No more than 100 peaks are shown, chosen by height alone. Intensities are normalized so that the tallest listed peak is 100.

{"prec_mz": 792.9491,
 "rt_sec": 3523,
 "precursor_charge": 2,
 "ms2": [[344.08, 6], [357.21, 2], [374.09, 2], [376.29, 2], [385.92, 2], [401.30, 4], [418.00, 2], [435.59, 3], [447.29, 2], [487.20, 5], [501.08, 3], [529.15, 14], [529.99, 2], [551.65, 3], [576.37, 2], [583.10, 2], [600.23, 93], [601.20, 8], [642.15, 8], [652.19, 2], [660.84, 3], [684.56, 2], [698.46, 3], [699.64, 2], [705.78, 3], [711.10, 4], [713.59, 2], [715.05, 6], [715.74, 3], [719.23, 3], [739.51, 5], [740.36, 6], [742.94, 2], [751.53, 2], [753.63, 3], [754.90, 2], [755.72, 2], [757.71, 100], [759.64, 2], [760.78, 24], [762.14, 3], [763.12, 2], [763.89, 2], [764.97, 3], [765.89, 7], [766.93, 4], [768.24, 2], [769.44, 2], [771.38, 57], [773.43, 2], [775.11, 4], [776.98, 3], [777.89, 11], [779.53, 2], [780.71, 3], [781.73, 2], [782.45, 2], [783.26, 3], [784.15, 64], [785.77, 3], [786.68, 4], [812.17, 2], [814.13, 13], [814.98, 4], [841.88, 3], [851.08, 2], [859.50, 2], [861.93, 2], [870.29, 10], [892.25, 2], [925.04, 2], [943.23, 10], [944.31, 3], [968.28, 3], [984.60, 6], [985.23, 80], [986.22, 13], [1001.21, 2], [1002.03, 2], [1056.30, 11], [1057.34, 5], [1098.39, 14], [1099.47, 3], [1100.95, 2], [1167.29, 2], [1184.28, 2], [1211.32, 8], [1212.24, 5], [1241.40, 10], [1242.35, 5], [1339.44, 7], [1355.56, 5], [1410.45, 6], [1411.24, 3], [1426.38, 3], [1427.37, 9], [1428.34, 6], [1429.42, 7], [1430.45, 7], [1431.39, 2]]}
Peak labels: y(4) at 487.20, y(5) +I at 600.23, y(6) +D at 715.05, y(7) +V at 814.13, y(8) +E at 943.23, y(9) +L at 1056.30, y(10) +Q at 1184.28, y(11) +G at 1241.40, b(1) +(tmt)-N at 344.08, b(3) +GQ at 529.15, b(4) +L at 642.15, b(5) +E at 771.38, b(6) +V at 870.29, b(7) +D at 985.23, b(8) +I at 1098.39, b(9) +I at 1211.32, b(10) +Q at 1339.44, b(11) +A at 1410.45, b(7)-NH3 at 968.28, a(3) at 501.08, b(3) 13C at 529.99, y(5) 13C at 601.20, y(7) 13C at 814.98, y(8) 13C at 944.31, b(7) 13C at 986.22, y(9) 13C at 1057.34, b(8) 13C at 1099.47, b(9) 13C at 1212.24, y(11) 13C at 1242.35
Sequence: (tmt)-NGQLEVDIIQAR
Match probability: 0.99
Chemical formula: C65[13C]4H118N19[15N]O22
Theoretical neutral mass: 1583.8834 Da
Error: +0.1 ppm
Matched intensity: 51%
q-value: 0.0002
From protein: Regulating synaptic membrane exocytosis protein 4 (Rims4, P60191)
Position in protein: 127-138
Protein's organism: Mus musculus

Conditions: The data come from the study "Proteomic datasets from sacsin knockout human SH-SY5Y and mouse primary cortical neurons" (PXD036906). The sample material stems from Mus musculus. The digestion used trypsin. The experiment used CID for fragmentation. Fragments were measured at unit resolution, so match them within 0.5 m/z.